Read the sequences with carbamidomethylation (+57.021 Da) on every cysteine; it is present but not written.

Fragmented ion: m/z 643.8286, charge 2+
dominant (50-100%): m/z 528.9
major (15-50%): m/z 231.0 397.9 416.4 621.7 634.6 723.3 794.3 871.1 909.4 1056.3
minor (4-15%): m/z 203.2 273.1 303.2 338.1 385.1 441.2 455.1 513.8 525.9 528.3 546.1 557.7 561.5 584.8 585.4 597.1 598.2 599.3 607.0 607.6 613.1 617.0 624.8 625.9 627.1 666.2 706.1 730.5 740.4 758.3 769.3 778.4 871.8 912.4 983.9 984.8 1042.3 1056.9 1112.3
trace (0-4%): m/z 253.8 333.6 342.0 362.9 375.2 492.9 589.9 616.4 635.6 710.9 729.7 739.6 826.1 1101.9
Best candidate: TEFDAGHILGAR (confidence 99%)
Calculated monoisotopic mass: 1285.6415 Da
Share of listed intensity explained: 59%
Backbone bonds with an ion: 9 of 11
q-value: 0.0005
Protein: Rhodanese-related sulfurtransferase (C8U37_10719, A0A2T5ILE6)
Location: 59-70
What each peak is: {"303.2": "y3+", "416.4": "y4+", "666.2": "y6+", "333.6": "y6++", "723.3": "y7+", "794.3": "y8+", "397.9": "y8++", "909.4": "y9+", "455.1": "y9++", "1056.3": "y10+", "231.0": "b2+", "758.3": "b7+", "871.1": "b8+", "1112.3": "b11+", "546.1": "b5-H2O+", "528.9": "y10++ or y5+", "634.6": "prec-H2O++"}

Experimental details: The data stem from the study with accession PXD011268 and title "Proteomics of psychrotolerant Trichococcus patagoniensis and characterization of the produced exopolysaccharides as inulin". organism=Trichococcus patagoniensis. The sample: strain: DSM 18806T; material: cells; treatment: growth at 30 °C; extract: French press lysate, in-gel tryptic digest; fraction: gel slice d. Digestion: trypsin. Which instrument and fragmentation? LTQ Orbitrap and CID. MS2 resolution: low (0.5 m/z tolerance).